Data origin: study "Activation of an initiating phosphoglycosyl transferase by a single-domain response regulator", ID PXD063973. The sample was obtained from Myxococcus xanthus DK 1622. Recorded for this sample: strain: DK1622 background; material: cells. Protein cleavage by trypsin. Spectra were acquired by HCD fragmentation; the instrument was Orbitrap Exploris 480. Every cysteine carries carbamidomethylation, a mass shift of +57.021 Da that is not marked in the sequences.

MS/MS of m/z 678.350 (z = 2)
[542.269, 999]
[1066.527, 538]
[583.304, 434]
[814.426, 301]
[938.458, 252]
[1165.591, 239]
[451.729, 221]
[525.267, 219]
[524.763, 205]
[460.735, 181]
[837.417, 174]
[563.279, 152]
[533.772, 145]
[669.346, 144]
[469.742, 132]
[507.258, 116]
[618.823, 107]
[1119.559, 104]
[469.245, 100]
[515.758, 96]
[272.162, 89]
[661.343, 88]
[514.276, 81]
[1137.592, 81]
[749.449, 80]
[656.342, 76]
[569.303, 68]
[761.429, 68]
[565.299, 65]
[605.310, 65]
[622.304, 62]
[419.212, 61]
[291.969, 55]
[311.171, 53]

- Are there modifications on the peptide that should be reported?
  No, there is none to report.

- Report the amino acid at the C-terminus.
  Threonine, T.

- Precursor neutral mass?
  It is 1354.685 Da, since (m/z − 1.00728) × 2 gives that value.

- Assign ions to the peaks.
  y8 814.426; b5 542.269; b8 +PPT 837.417; b8++ 419.212; b9 +T 938.458; b9++ 469.742; b10 +Q 1066.527; b10++ 533.772; b11 +V 1165.591; b11++ 583.304; b12++ +A 618.823; y3-H2O 272.162; b6-NH3 622.304; b9-H2O++ 460.735; b10-H2O++ 524.763; a5 514.276; precursor-H2O++ 669.346; internal-PPTTQ 525.267

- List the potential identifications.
  1) RAEGQPPTTQVAT (high, 99%)

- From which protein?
  Sigma-54 dependent transcriptional regulator, Fis family (MXAN_4899, Q1D2R7), residues 377 to 389.

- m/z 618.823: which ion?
  The m/z 618.823 peak is b12++, meaning the first 12 residues (RAEGQPPTTQVA), charge 2+.